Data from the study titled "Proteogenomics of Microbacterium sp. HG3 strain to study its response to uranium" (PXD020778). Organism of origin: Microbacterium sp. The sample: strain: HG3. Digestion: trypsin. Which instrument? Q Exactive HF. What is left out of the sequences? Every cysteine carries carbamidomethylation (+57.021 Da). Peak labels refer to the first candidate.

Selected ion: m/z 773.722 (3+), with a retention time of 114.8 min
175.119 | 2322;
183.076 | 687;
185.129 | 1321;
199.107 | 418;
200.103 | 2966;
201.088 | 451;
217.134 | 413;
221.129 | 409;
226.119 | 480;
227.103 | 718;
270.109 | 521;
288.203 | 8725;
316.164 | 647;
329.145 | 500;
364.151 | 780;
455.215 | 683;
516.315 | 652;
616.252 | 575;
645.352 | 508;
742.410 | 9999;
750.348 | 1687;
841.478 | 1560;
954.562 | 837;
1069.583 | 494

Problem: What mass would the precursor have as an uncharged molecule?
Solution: 2318.144 Da, calculated as (m/z − 1.00728) × 3.

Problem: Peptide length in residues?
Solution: 21 residues long.

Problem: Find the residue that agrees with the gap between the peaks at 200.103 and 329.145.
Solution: Gap of 129.042 observed, consistent with residue mass 129.043 for glutamate (E).

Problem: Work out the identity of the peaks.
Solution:
m/z 175.12: y1
m/z 183.08: b2-NH3
m/z 199.11: int(EP-CO)
m/z 200.10: b2
m/z 201.09: int(AE)
m/z 227.10: int(EP)
m/z 288.20: y2
m/z 316.16: int(PFA)
m/z 329.15: b3
m/z 364.15: int(TFD)
m/z 455.22: int(PEID)
m/z 516.32: y4
m/z 616.25: b6
m/z 645.35: y5
m/z 742.41: y6
m/z 841.48: y7
m/z 954.56: y8
m/z 1069.58: y9

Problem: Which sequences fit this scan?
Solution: AQESAEPFAATFDLVPEIDIR - 0.99

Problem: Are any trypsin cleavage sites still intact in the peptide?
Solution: Missed sites: 0.

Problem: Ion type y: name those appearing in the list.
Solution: y1, y2, y4, y5, y6, y7, y8 and y9.